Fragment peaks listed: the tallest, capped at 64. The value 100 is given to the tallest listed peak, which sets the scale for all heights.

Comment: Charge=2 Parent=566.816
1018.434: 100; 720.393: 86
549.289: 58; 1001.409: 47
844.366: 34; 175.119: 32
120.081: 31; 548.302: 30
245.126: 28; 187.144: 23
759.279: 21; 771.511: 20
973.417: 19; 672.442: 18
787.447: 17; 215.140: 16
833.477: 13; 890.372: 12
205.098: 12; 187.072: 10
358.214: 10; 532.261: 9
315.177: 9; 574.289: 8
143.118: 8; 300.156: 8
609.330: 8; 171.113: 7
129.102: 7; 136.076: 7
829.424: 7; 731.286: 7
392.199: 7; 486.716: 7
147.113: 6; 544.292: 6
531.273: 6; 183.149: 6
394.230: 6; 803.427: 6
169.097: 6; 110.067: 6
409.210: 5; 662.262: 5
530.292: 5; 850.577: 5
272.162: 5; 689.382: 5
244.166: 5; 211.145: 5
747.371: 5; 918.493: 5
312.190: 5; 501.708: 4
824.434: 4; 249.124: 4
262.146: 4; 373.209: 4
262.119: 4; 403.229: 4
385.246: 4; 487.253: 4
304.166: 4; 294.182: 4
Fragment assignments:
120.081 → imm F
129.102 → y1-H2O+
147.113 → y1+
187.144 → a2+
215.140 → b2+
244.166 → y2+
394.230 → y6++
787.447 → y6+
918.493 → y7+
Likeliest peptide: TLMPFLWPK
Estimated confidence: 0.90
Close rivals: none in contention
Modified residues: none
Calculated mass: 1131.6151 Da
Explained intensity: 13%
Bond coverage: 4 of 8
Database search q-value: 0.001
Neutral mass: 1131.617 Da

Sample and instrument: Recorded for this sample: organism: Cuerna striata; material: spermatostyles (pooled from several males); extract: SDS-PAGE gel slice, in-gel tryptic digest; fraction: gel slice 3. The peptides result from digestion with trypsin. Instrument for these spectra: Orbitrap Fusion Lumos.